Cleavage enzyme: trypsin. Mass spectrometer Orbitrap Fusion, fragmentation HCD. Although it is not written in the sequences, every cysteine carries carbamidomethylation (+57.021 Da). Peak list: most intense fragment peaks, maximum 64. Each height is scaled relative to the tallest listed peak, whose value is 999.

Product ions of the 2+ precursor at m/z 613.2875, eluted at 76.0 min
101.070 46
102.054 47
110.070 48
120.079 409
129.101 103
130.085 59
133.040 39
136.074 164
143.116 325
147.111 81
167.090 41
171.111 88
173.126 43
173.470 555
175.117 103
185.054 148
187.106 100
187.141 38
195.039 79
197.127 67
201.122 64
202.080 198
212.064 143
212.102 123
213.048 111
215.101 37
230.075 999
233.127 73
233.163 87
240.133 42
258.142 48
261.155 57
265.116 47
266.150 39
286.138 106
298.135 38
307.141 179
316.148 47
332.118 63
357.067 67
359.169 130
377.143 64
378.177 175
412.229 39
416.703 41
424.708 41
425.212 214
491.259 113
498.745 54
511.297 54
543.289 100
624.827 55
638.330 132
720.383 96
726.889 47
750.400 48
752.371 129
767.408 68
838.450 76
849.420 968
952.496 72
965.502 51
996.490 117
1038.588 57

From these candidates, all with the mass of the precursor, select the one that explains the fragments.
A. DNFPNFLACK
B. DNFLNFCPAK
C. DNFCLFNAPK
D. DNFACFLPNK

The answer is A.

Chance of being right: 99%
Assignments: 120.08 (immonium F) | 129.10 (y1-H2O) | 130.09 (y1-NH3) | 133.04 (immonium C(cam)) | 147.11 (y1) | 202.08 (a2) | 212.06 (b2-H2O) | 212.10 (int PN) | 213.05 (b2-NH3) | 230.08 (b2) | 307.14 (y2) | 359.17 (int NFP) | 377.14 (b3) | 378.18 (y3) | 416.70 (y7-NH3++) | 425.21 (y7++) | 491.26 (y4) | 498.75 (y8++) | 543.29 (int PNFLA) | 638.33 (y5) | 752.37 (y6) | 849.42 (y7) | 996.49 (y8)